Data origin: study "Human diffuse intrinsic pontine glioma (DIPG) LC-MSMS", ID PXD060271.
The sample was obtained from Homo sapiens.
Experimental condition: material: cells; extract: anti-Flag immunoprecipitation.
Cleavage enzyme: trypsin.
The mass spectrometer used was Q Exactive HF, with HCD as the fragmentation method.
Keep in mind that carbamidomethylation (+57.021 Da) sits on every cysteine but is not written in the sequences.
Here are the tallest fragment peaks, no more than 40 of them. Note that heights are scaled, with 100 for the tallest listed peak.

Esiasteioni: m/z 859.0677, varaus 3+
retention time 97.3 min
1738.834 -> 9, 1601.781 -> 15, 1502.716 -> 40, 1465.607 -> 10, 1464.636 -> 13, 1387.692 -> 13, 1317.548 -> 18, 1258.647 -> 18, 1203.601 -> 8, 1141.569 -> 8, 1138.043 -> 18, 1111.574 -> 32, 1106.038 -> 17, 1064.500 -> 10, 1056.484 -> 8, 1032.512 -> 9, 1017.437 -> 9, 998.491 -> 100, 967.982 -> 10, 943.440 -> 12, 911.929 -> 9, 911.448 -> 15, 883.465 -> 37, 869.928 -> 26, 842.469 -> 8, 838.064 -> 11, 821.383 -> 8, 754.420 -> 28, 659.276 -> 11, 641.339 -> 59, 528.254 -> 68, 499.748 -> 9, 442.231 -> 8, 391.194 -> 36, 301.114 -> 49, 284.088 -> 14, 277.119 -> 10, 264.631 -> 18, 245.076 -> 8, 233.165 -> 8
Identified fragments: y3 +SER (391.194), y4 +H (528.254), y4++ (264.631), y5 +L (641.339), y6 +L (754.420), y7 +E (883.465), y7++ (442.231), y8 +D (998.491), y8++ (499.748), y9 +I (1111.574), y10 +F (1258.647), y11 +E (1387.692), y12 +D (1502.716), y13 +V (1601.781), y14 +H (1738.834), y14++ (869.928), y15++ +M[Oxidation] (943.440), y17++ +EL (1064.500), y18++ +F (1138.043), b3 +NGE (301.114), b11 (1317.548), b11++ (659.276), y15-CH4SO++ (911.448), y17-CH4SO++ (1032.512), y18-CH4SO++ (1106.038), b3-NH3 (284.088), int. DE (245.076), int. EF (277.119)
Candidate: NGEFELM[Oxidation]HVDEFIDELLHSER (99%)
Elemental formula: C112H167N29O39S; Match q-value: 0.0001; From protein: Pre-mRNA-splicing factor 38A (PRPF38A, Q8NAV1); Location: 136-156; Organism: Homo sapiens; Observed mass: 2574.181 Da; Residues the ladder does not order: N1-E3, E5-L6, S19-R21